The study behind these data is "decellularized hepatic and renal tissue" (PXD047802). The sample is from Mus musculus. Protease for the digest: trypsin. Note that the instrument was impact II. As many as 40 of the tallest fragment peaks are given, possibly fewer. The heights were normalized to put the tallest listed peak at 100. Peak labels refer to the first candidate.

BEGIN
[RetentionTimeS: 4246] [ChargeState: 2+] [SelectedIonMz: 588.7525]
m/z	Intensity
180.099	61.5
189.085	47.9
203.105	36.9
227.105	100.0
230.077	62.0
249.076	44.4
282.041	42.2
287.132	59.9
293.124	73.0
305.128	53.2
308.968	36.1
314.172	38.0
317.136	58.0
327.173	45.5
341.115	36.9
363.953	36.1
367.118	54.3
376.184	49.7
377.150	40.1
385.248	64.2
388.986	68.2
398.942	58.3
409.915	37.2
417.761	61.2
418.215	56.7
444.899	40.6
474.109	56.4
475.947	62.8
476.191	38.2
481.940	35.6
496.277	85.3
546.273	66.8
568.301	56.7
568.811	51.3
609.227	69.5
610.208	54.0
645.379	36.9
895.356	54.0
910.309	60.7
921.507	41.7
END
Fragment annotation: 314.172 -> b3 | 377.150 -> y3
Interpretation: VVDDWANDGW
Est. probability: 0.25
Alternative assignments: other (confidence 0.75)
Measured neutral mass: 1175.490 Da